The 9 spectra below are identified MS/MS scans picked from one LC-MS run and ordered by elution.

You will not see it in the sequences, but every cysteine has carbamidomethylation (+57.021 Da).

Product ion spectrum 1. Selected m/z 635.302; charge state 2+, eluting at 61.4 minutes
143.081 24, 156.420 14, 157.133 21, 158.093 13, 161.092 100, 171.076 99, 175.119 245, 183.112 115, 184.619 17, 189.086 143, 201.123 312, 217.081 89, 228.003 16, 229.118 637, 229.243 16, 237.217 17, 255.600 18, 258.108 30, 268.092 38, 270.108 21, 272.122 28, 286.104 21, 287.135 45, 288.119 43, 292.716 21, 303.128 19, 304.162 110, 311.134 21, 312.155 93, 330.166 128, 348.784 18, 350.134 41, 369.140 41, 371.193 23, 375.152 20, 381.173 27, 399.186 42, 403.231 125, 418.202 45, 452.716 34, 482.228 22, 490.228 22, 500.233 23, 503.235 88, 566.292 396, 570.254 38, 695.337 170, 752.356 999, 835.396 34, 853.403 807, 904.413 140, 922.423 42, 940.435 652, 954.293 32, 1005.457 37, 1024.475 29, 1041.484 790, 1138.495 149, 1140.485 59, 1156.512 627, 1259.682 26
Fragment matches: 158.093 y1-NH3+, 161.092 int. TS-CO, 171.076 int. TS-H2O, 175.119 y1+, 189.086 int. TS, 201.123 a2+, 217.081 int. DT, 229.118 b2+, 270.108 int. TGE-H2O, 287.135 y2-NH3+, 288.119 int. TGE, 304.162 y2+, 312.155 b3-H2O+, 330.166 b3+, 350.134 int. GEY, 375.152 int. STGE, 399.186 b4-H2O+, 403.231 y3+, 418.202 y7-H2O++, 500.233 b5-H2O+, 566.292 y4+, 695.337 y5+, 752.356 y6+, 835.396 y7-H2O+, 853.403 y7+, 922.423 y8-H2O+, 940.435 y8+, 1041.484 y9+, 1138.495 y10-H2O+, 1156.512 y10+
Candidate: IDTSTGEYVER
Certainty: confident

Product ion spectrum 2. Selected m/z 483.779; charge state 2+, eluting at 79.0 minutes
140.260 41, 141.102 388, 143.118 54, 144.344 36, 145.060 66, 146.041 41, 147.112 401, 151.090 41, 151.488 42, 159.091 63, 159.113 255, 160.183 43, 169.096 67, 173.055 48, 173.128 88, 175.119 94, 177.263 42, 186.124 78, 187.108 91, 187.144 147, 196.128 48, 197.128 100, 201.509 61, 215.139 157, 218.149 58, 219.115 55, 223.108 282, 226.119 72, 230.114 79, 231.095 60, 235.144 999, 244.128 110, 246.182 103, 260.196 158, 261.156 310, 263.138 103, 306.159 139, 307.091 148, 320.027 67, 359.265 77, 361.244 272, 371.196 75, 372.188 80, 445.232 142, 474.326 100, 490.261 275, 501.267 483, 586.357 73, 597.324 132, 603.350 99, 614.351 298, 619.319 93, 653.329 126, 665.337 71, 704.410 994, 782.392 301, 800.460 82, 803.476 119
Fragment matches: 147.112 y1+, 235.144 a2+, 260.196 y2+, 263.138 b2+, 361.244 y3+, 474.326 y4+, 704.410 y6+, 803.476 y7+
Candidate: YVTEITLK
Certainty: confident

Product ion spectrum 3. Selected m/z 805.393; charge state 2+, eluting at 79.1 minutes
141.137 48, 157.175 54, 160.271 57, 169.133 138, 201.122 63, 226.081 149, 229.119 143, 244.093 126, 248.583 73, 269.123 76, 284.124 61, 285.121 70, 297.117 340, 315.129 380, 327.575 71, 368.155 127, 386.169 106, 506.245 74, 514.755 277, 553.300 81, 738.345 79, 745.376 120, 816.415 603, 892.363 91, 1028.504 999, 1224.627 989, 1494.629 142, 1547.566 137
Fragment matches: 226.081 b2-H2O+, 244.093 b2+, 284.124 int. PDA, 297.117 b3-H2O+, 315.129 b3+, 368.155 b4-H2O+, 386.169 b4+, 506.245 y10-NH3++, 514.755 y10++, 745.376 y7+, 816.415 y8+, 1028.504 y10+, 1224.627 y12+
Candidate: ENAAPVPDAPLGESSR
Certainty: probable

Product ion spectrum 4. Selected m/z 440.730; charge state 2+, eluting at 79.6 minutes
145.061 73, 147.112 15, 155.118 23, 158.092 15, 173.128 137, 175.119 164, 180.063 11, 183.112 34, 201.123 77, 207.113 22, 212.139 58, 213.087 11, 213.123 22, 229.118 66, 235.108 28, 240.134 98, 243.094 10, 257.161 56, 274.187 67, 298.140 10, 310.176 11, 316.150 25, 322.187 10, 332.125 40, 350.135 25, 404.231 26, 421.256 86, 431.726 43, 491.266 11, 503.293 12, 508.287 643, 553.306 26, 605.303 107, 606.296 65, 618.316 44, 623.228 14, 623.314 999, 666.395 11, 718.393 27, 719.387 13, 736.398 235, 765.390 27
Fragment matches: 145.061 b2+, 158.092 y1-NH3+, 173.128 int. SL-CO, 175.119 y1+, 183.112 int. SL-H2O, 201.123 int. SL, 207.113 int. SF-CO, 229.118 int. LD, 235.108 int. SF, 240.134 b3-H2O+, 257.161 y2-NH3+, 274.187 y2+, 298.140 int. SLD-H2O, 316.150 int. SLD, 332.125 int. DSF-H2O, 350.135 int. DSF, 404.231 y3-NH3+, 421.256 y3+, 431.726 prec-H2O++, 491.266 y4-NH3+, 508.287 y4+, 605.303 y5-H2O+, 623.314 y5+, 718.393 y6-H2O+, 736.398 y6+
Candidate: GSLDSFVR
Certainty: confident

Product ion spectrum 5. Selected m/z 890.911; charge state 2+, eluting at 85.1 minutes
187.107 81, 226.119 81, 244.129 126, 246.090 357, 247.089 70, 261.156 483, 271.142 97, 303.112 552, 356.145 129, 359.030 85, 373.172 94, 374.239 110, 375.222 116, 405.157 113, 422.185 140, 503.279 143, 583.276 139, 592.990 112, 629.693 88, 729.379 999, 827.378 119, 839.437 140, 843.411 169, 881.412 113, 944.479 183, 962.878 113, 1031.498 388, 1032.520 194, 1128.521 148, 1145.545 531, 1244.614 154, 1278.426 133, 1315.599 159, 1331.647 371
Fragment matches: 187.107 int. SV, 244.129 y2-NH3+, 246.090 b2+, 261.156 y2+, 303.112 b3+, 356.145 int. PEE, 374.239 y3+, 503.279 y4+, 583.276 int. PEEIN, 729.379 y6+, 843.411 y7+, 944.479 y8+, 1031.498 y9+, 1128.521 y10-NH3+, 1145.545 y10+, 1244.614 y11+, 1331.647 y12+
Candidate: MNGFSVNSTNPEEINK
Certainty: confident

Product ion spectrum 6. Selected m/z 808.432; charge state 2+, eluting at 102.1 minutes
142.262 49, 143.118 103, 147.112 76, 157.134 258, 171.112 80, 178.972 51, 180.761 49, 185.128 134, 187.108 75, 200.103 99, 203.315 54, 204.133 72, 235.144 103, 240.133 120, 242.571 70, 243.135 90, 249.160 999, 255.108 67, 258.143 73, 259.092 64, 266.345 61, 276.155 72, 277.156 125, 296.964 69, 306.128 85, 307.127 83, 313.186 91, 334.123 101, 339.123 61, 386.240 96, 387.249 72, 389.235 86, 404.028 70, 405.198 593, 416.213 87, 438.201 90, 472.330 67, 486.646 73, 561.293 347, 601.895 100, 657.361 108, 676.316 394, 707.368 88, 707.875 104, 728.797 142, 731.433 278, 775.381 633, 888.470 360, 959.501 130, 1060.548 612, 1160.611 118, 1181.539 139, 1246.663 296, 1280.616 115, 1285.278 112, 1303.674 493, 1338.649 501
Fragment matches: 157.134 a2+, 185.128 b2+, 187.108 int. SV, 200.103 int. AQ, 240.133 int. KE-H2O, 258.143 int. KE, 259.092 y2-H2O+, 313.186 b3+, 405.198 y3+, 561.293 y5+, 657.361 b7+, 676.316 y6+, 707.368 y14-H2O++, 707.875 y14-H2O++ M+1, 775.381 y7+, 888.470 y8+, 959.501 y9+, 1060.548 y10+, 1246.663 y12+, 1303.674 y13+
Candidate: LAQGSVTAIVDGVKEE
Certainty: confident

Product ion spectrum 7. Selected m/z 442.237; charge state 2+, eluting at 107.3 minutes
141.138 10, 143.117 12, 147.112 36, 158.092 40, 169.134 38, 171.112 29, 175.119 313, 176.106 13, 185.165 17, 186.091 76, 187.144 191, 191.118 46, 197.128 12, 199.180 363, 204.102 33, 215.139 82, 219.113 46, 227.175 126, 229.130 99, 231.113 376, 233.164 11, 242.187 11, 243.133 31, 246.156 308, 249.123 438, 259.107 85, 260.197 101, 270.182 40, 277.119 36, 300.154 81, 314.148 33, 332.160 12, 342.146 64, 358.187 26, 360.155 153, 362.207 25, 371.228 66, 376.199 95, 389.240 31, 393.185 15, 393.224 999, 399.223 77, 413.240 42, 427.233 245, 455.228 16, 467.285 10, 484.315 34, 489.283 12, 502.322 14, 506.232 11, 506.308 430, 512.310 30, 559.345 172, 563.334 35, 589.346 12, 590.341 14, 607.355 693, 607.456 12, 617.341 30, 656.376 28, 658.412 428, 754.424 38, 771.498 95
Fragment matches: 158.092 y1-NH3+, 175.119 y1+, 187.144 int. TL-CO, 191.118 int. FA-CO, 197.128 int. TL-H2O, 215.139 int. TL, 219.113 int. FA, 229.130 y2-NH3+, 246.156 y2+, 249.123 a2+, 259.107 b2-H2O+, 277.119 b2+, 360.155 b3-H2O+, 362.207 int. FTL, 376.199 y3-NH3+, 393.224 y3+, 489.283 y4-NH3+, 506.308 y4+, 589.346 y5-H2O+, 607.355 y5+, 754.424 y6+
Candidate: EFTLFAR
Certainty: confident
Probably mixed in: LLVGLELK (2+, m/z 442.79): 147.112 y1+, 227.175 b2+, 260.197 y2+, 389.240 y3+, 502.322 y4+, 559.345 y5+, 658.412 y6+, 771.498 y7+

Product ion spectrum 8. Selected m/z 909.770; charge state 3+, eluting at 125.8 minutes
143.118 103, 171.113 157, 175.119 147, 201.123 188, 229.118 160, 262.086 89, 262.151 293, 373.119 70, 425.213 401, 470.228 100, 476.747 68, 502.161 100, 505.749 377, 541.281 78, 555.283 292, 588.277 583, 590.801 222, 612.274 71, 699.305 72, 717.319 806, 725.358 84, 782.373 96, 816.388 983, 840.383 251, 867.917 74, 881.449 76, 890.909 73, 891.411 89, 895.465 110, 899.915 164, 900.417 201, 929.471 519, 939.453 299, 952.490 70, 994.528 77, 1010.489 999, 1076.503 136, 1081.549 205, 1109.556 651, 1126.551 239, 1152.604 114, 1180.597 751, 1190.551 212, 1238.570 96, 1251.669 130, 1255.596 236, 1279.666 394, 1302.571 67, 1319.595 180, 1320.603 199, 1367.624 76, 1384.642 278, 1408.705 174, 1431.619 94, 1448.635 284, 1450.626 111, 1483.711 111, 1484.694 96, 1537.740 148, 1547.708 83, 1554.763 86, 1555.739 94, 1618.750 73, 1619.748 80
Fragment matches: 143.118 int. VA-CO, 171.113 int. VA, 175.119 y1+, 201.123 a2+, 229.118 b2+, 262.086 int. NM(ox), 262.151 y2+, 425.213 y3+, 470.228 b8++, 505.749 b9++, 555.283 b10++, 588.277 y4+, 590.801 b11++, 612.274 int. PNRED, 699.305 y5-H2O+, 717.319 y5+, 725.358 b6+, 816.388 y6+, 840.383 b7+, 890.909 b16-H2O++, 891.411 b16-NH3++, 899.915 b16++, 900.417 b16++ M+1, 929.471 y7+, 939.453 b8+, 1010.489 b9+, 1076.503 y8+, 1109.556 b10+, 1126.551 y9-CH4SO+, 1152.604 a11+, 1180.597 b11+, 1190.551 y9+, 1251.669 a12+, 1255.596 y10-CH4SO+, 1279.666 b12+, 1302.571 y10-NH3+, 1319.595 y10+, 1320.603 y10+ M+1, 1384.642 y11-CH4SO+, 1408.705 b13+, 1431.619 y11-NH3+, 1448.635 y11+, 1483.711 y12-CH4SO+, 1537.740 b14+, 1547.708 y12+, 1618.750 y13+, 1619.748 y13+ M+1
Candidate: DLPNREDVAVAVEENM(ox)IVEYYSR
Certainty: confident

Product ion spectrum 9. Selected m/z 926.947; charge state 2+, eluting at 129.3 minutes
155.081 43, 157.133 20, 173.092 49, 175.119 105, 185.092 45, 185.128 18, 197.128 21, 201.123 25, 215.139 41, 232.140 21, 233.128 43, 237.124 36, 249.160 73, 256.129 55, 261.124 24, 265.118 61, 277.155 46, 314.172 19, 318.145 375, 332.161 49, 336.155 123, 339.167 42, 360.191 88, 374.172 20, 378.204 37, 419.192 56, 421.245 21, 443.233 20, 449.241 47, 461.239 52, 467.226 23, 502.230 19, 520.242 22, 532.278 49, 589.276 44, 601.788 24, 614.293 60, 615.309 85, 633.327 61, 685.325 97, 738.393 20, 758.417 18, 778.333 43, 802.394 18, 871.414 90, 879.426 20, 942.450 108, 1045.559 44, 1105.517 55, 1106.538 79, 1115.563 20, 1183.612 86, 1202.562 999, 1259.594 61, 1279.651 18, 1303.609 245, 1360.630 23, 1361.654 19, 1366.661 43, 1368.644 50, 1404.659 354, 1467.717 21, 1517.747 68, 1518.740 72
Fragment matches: 155.081 b2-H2O+, 173.092 b2+, 175.119 y1+, 197.128 int. LT-H2O, 215.139 int. LT, 233.128 int. PY-CO, 237.124 int. TY-CO, 249.160 int. YL-CO, 261.124 int. PY, 265.118 int. TY, 277.155 int. YL, 318.145 b3-H2O+, 332.161 int. PYA, 336.155 b3+, 360.191 int. TYL-H2O, 378.204 int. TYL, 421.245 a4+, 449.241 b4+, 467.226 y3+, 532.278 b5-H2O+, 589.276 int. PYAWA, 601.788 y9++, 614.293 y4+, 633.327 b6-H2O+, 685.325 y5+, 871.414 y6+, 942.450 y7+, 1105.517 y8+, 1202.562 y9+, 1303.609 y10+, 1368.644 b12-H2O+, 1404.659 y11+, 1517.747 y12+, 1518.740 y12+ M+1
Candidate: ATYLTTPYAWAFYER
Certainty: confident

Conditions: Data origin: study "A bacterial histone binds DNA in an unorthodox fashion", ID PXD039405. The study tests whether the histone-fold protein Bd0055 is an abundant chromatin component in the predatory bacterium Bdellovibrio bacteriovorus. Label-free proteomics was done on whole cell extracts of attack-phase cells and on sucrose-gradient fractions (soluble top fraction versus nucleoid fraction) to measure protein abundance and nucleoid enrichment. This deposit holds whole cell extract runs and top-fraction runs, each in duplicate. Recorded for this sample: organism: Bdellovibrio bacteriovorus; material: cells; extract: whole cell extract; method: Q Exactive, HCD, 120 min gradient. Cleavage enzyme: trypsin. MS/MS fragmentation: HCD.